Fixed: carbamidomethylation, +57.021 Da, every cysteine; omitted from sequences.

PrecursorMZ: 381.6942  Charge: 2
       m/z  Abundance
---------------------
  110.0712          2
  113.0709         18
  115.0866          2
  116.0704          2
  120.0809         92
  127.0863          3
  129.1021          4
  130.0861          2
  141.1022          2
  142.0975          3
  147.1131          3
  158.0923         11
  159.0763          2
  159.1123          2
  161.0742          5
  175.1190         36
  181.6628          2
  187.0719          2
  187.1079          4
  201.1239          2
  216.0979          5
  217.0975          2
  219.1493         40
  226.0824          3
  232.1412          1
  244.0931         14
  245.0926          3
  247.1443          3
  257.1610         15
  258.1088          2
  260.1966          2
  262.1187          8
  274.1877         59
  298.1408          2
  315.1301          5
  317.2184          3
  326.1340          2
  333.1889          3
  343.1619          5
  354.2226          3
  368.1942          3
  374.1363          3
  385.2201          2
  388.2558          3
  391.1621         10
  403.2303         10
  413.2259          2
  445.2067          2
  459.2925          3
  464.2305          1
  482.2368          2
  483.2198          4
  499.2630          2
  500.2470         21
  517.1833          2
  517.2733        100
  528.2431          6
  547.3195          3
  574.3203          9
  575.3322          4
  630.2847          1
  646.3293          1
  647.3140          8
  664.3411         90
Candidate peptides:
1) GMDAAGLK 90%
Theoretical neutral mass: 761.3742 Da
Error: -0.4 ppm
Explained intensity: 5%
Bond coverage: 6 of 7
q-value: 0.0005
Species: Mycobacterium tuberculosis
Precursor neutral mass: 761.374 Da
Residues the ladder does not order: G1-M2
Peaks accounted for: y1-H2O at 129.1021 | y1-NH3 at 130.0861 | y1 at 147.1131 | a2 at 161.0742 | y2 at 260.1966 | y3 at 317.2184 | y4 at 388.2558 | y5 at 459.2925 | y6 at 574.3203

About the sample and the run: The sample under study is from Mycobacterium tuberculosis H37Rv. The proteins underwent trypsin digestion. What were the spectra measured on? Orbitrap Eclipse.